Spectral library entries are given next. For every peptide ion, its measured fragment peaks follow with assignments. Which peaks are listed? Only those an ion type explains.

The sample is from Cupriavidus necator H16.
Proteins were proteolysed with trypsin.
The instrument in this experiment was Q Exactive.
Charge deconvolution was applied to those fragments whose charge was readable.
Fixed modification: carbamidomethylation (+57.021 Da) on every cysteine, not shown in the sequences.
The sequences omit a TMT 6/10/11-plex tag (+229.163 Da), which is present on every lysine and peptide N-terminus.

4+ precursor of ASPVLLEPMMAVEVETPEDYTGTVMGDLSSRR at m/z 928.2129
939.575(1000) = b7
697.448(607) = b5
1442.712(459) = y13
810.533(386) = b6
584.366(348) = b4
2242.039(344) = y20
1783.835(288) = y16
2112.994(273) = y19
1884.885(255) = y17
229.102(241) = int. PM
2341.094(186) = y21
2771.254(177) = y25
618.371(151) = y5
2412.149(144) = y22
360.143(142) = int. PMM
201.107(142) = int. PM-CO
431.179(141) = int. PMMA
136.077(140) = Imm-Y
175.120(137) = y1
230.172(131) = intact tag
2543.165(114) = y23
229.119(97) = int. VE
2224.022(96) = y20-H2O
1036.631(95) = b8
388.242(81) = b2
104.054(80) = Imm-M
1007.471(80) = y18^2
243.136(78) = int. LE
556.370(72) = a4
102.056(66) = Imm-E
201.125(65) = int. TV
342.131(63) = int. PED
998.463(57) = y18-H2O^2
1557.743(53) = y14
171.114(48) = int. AV
199.109(46) = int. TP
169.135(46) = int. PV-CO
112.088(43) = Imm-R-NH3
227.177(41) = int. LL
669.452(40) = a5
227.104(39) = int. EP
301.209(38) = b1
1167.663(38) = b9
197.130(37) = int. PV
904.440(36) = y8-NH3
143.119(34) = int. AV-CO
ID confidence: secure, 99%

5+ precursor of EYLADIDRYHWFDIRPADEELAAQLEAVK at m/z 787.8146
2764.327(1000) = b20
1953.936(600) = b13
2948.447(596) = b22
376.278(588) = y1
546.383(441) = y3
3019.485(426) = b23
2877.411(415) = b21
3147.544(385) = b24
475.346(382) = y2
675.426(327) = y4
2506.241(249) = b18
2635.285(190) = b19
230.171(160) = intact tag
2920.450(149) = a22
2849.406(144) = a21
2736.330(144) = a20
3119.553(122) = a24
136.076(106) = Imm-Y
2991.491(106) = a23
821.423(106) = b5
101.071(104) = Imm-Q
2747.305(70) = b20-NH3
1505.762(68) = b10
159.093(67) = Imm-W
657.415(66) = y4-H2O
243.135(59) = int. EL
102.055(57) = Imm-E
200.104(53) = int. AQ
2223.131(47) = b15
110.071(45) = Imm-H
120.081(40) = Imm-F
2860.397(40) = b21-NH3
215.140(39) = int. EL-CO
359.215(38) = b1
143.082(37) = int. AA
1049.536(31) = b7
1205.640(29) = b8
201.088(29) = int. EA
1691.847(28) = b11
3129.533(28) = b24-H2O
522.278(28) = b2
115.087(25) = int. AA-CO
898.558(24) = y6-H2O
ID confidence: secure, 99%

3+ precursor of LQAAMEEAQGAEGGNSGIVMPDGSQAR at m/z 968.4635
730.350(1000) = y7
518.271(847) = y5
1002.517(767) = b7
960.460(661) = y9
1073.551(653) = b8
861.390(648) = y8
873.473(616) = b6
613.389(611) = b4
1258.634(597) = b10
744.429(498) = b5
230.171(369) = intact tag
1201.612(299) = b9
175.120(253) = y1
1130.566(231) = y11
471.315(224) = b2
542.353(222) = b3
343.256(204) = b1
1445.682(202) = y15
1217.597(170) = y12
102.056(170) = Imm-E
1329.674(162) = b11
200.104(94) = int. QA
101.072(89) = Imm-Q
1458.715(87) = b12
202.083(86) = int. NS
315.261(80) = a1
974.514(78) = a7
259.093(77) = int. EE
186.088(77) = int. QG
257.126(76) = int. AQG
270.108(75) = int. PDG
112.088(70) = Imm-R-NH3
158.093(61) = y1-NH3
261.092(60) = int. ME
713.327(57) = y7-NH3
104.054(57) = Imm-M
316.127(56) = int. GGNS
1173.612(52) = a9
845.475(47) = a6
633.296(45) = y6
357.139(45) = int. PDGS
329.147(44) = int. EAQ
258.147(43) = int. SGI
390.135(43) = int. MEE
187.072(41) = int. EG
201.088(41) = int. EA
485.198(41) = int. PDGSQ
ID confidence: secure, 99%